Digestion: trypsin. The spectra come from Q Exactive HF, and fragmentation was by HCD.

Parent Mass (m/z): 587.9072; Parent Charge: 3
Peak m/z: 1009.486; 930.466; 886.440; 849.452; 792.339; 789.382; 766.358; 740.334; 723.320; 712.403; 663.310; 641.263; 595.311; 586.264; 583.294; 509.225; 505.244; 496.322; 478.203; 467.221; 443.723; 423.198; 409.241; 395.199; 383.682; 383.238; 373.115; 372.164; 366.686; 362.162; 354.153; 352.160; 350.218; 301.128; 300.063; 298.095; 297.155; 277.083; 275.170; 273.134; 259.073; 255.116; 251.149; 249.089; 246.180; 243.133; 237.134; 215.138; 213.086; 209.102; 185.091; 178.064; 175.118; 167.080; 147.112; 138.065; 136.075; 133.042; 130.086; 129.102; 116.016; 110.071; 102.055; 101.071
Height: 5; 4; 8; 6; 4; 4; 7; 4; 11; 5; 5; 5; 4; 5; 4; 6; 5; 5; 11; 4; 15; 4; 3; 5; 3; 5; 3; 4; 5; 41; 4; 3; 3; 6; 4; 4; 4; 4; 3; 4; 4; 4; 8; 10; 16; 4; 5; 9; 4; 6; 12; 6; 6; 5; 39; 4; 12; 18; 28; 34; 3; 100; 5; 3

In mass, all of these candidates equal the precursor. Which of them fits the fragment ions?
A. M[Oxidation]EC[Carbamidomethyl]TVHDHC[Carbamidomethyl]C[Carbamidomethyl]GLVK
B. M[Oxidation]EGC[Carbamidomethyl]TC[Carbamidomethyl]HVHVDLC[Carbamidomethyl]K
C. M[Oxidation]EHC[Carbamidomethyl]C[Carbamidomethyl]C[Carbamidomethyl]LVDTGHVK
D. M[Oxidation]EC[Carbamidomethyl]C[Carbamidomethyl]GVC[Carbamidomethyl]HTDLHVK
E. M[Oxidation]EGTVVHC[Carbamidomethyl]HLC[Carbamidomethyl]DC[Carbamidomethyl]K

It's D: M[Oxidation]EC[Carbamidomethyl]C[Carbamidomethyl]GVC[Carbamidomethyl]HTDLHVK.

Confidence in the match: 99%
Peak annotations: 147.11 is y1, 246.18 is y2, 383.24 is y3, 496.32 is y4, 712.40 is y6, 849.45 is y7, 1009.49 is y8, 505.24 is y8^2+, 583.29 is y10^2+, 663.31 is y11^2+, 277.08 is b2, 129.10 is y1-H2O, 130.09 is y1-NH3, 213.09 is b2-CH4SO, 259.07 is b2-H2O, 373.12 is b3-CH4SO, 249.09 is a2, 237.13 is internal HV, 251.15 is internal LH, 298.10 is internal C[Carbamidomethyl]H, 350.22 is internal LHV, 467.22 is internal HTDL, 102.06 is immonium E, 110.07 is immonium H, 133.04 is immonium C(cam)